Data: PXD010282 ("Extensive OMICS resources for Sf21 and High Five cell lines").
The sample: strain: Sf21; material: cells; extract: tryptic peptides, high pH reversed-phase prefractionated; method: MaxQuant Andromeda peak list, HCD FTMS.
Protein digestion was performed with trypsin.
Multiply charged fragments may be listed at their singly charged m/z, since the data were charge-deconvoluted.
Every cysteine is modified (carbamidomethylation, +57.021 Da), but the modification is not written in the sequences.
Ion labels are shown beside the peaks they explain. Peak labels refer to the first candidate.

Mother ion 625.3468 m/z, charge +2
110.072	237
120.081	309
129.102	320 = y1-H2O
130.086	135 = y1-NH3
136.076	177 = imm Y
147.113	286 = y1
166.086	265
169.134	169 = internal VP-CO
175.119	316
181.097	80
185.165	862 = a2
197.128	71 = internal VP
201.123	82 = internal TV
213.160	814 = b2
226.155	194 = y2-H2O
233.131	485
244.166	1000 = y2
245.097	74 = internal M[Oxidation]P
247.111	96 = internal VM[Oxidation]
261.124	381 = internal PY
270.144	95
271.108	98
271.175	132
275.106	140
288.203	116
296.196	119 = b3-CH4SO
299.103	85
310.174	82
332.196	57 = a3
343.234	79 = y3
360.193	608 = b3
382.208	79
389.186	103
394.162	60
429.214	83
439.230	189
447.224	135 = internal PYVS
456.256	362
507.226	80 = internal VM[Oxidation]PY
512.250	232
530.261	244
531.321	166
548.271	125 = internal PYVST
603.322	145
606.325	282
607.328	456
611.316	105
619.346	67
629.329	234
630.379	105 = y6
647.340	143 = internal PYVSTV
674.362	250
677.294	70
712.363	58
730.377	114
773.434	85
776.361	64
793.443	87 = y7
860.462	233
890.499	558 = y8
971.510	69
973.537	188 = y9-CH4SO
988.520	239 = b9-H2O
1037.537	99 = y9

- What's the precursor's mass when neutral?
  1248.679 Da. Working: subtract the proton mass 1.00728 from the m/z, then multiply by 2.

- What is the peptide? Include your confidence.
  LVM[Oxidation]PYVSTVPK
Confidence: very strong
Alternatives: none

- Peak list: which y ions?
  y1, y2, y3, y6, y7, y8 and y9.

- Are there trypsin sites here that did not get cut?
  None.